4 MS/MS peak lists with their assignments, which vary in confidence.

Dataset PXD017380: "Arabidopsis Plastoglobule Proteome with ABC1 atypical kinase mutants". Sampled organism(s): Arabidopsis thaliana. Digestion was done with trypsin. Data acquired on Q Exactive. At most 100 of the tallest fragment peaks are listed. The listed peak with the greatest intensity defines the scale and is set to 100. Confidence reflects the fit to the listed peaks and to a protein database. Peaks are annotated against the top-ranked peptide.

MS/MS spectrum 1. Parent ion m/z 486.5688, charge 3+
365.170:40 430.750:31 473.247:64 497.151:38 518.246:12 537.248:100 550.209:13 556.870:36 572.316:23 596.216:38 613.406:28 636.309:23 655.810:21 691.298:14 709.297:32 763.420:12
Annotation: 537.248 -> y5 | 473.247 -> y5-CH4SO | 497.151 -> b4 | 596.216 -> b5 | 709.297 -> b6 | 636.309 -> y6 | 572.316 -> y6-CH4SO | 691.298 -> b6-H2O
What it could be:
1. EVDEVLLVGGM[Oxidation]TR + an aluminium ion in place of three protons (+23.958 Da) (site open), probability 40%
2. another sequence or form, probability 60%

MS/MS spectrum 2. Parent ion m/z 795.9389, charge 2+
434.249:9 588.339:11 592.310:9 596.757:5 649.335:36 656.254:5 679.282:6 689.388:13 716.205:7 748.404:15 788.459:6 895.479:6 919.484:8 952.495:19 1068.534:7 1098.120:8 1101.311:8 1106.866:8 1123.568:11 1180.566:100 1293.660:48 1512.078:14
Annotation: 1180.566 -> y12 | 1293.660 -> y13 | 649.335 -> y6 | 952.495 -> y9 | 748.404 -> y7 | 1123.568 -> y11 | 434.249 -> y3 | 592.310 -> y5 | 895.479 -> y8
What it could be:
1. VVVLGGNGFVGSAIC[Propionamide]K, probability 70%
2. another sequence or form, probability 30%

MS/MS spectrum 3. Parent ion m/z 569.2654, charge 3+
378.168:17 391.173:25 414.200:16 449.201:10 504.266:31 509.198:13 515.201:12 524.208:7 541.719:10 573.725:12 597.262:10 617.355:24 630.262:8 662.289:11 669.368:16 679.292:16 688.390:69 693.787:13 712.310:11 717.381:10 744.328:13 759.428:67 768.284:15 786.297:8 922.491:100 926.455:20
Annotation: 617.355 -> b6 | 768.284 -> y8-H2O | 573.725 -> y12 2+ | 786.297 -> y8 | 630.262 -> y13 2+
What it could be:
1. GLLYLGM[Oxidation]GVSGGEEGAR, carrying an aluminium ion in place of three protons (+23.958 Da) at an undetermined site, probability 40%
2. another sequence or form, probability 60%

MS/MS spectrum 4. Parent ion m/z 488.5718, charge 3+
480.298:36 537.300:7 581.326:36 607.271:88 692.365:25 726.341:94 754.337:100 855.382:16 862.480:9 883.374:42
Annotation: 754.337 -> b7 | 726.341 -> a7 | 607.271 -> b6 | 883.374 -> b8 | 581.326 -> y5 | 692.365 -> y6-H2O | 855.382 -> a8
What it could be:
1. APVSLDFETSVFK + an aluminium ion in place of three protons (+23.958 Da) (site open), probability 40%
2. another sequence or form, probability 60%